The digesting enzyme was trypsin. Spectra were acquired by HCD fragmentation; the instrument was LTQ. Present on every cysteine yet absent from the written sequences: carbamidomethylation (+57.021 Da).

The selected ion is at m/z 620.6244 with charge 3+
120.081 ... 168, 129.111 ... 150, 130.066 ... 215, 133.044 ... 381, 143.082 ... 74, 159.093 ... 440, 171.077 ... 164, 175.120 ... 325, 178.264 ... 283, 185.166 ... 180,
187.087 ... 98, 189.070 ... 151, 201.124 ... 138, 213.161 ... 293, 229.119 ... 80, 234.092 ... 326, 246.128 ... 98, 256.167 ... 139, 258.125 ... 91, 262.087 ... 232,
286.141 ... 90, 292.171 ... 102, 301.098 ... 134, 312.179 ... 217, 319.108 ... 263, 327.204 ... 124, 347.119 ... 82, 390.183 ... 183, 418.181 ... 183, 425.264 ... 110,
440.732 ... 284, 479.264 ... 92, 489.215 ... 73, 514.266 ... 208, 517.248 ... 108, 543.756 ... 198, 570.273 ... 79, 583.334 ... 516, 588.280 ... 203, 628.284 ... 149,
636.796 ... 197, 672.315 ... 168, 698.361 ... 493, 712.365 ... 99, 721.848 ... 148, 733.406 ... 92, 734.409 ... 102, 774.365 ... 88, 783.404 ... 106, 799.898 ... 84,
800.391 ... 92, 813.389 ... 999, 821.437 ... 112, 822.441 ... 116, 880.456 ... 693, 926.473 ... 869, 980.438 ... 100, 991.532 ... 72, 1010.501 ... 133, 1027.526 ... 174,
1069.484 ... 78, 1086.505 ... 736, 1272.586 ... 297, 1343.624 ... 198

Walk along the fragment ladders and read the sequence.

The neutral mass calculated from the precursor m/z 620.6244 and charge 3+ is 1858.851 Da.

y series, C-terminal residue first, counted from water plus a proton (19.018):
y1 175.120: +156.102 = R
y2 312.179: +137.059 = H
y3 425.264: +113.085 = L/I
y5 583.334: +158.070 = maybe A + S, or G + T; order not shown
y6 698.361: +115.027 = D
y7 813.389: +115.028 = D
y8 926.473: +113.084 = L/I
y9 1086.505: +160.032 = C(+57.02)
y10 1272.586: +186.081 = W
y11 1343.624: +71.038 = A
From the last y ion to the whole peptide (MH+): 516.23 = a gap of unknown composition

We read the b series from the N-terminus, starting from a proton (1.007):
b2 262.087: +261.080 = maybe C(+57.02) + T, or M(+15.99) + N; order not shown
b3 319.108: +57.021 = G
b4 418.181: +99.073 = V
b5 517.248: +99.067 = V
b6 588.280: +71.032 = A
b7 774.365: +186.085 = W

The steps fix {261.080}GVVAWCLDD{158.070}LHR, where a mass stands for residues that they leave open. Any L could be I.

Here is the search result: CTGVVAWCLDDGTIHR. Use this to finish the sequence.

The gap of 261.080 is C(cam)T, calculated 261.078.
The gap of 158.070 is GT, calculated 158.069.
Its calculated mass is 1858.845 Da, and the precursor gives 1858.851.

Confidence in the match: secure, 99%
Assigned peaks: y7 (813.389); y8 (926.473); y9 (1086.505); y5 (583.334); y6 (698.361); Imm-W (159.093); a1 (133.044); a2 (234.092); y1 (175.120); y10 (1272.586); b3 (319.108); b2 (262.087); y2 (312.179); b6 (588.280); y9^2 (543.756); y11 (1343.624); y10^2 (636.796); b4 (418.181); a4 (390.183); y11^2 (672.315); y10-NH3^2 (628.284); y12^2 (721.848); internal GVV (256.167); internal LD-CO (201.124); b3-H2O (301.098); internal GVVA (327.204); y3 (425.264); b5 (517.248); y5^2 (292.171); internal AW (258.125); b7 (774.365); y14^2 (799.898); internal WC (347.119); internal LD (229.119); b6-H2O (570.273); y9-NH3 (1069.484)